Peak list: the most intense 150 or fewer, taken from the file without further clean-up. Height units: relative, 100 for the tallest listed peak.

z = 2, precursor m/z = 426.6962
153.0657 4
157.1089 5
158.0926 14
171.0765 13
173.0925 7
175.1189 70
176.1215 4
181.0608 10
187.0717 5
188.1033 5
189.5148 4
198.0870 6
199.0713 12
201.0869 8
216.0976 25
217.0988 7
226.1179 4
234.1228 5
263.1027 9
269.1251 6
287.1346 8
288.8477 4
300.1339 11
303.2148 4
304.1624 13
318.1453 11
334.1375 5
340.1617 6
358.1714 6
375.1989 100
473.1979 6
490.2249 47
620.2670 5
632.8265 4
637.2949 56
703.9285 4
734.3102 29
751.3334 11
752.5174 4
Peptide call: TNFDAER (99%)
PTMs: none | Elemental formula: C35H53N11O14 | Calculated mass: 851.3773 Da | Explained intensity: 83% | Bond coverage: 6 of 6 | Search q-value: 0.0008 | Precursor neutral mass: 851.378 Da | Specificity: one end was not made by the enzyme
Ion assignments: 157.11 is y1-H2O; 158.09 is y1-NH3; 173.09 is internal-AE-CO; 175.12 is y1; 176.12 is y1 isotope; 187.07 is internal-DA; 188.10 is a2; 198.09 is b2-H2O; 199.07 is b2-NH3; 201.09 is internal-AE; 216.10 is b2; 217.10 is b2 isotope; 263.10 is internal-FD; 287.13 is y2-NH3; 304.16 is y2; 334.14 is internal-FDA; 358.17 is y3-NH3; 375.20 is y3; 473.20 is y4-NH3; 490.22 is y4; 620.27 is y5-NH3; 637.29 is y5; 734.31 is y6-NH3; 751.33 is y6

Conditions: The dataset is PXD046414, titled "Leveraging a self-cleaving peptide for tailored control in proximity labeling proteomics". Taxonomy: Homo sapiens. Experimental condition: material: cells; extract: streptavidin pull-down of biotinylated proteins. The protease here was trypsin. Instrument used: Q Exactive HF. Fragment peaks have been charge-reduced to 1+ wherever their charge could be determined.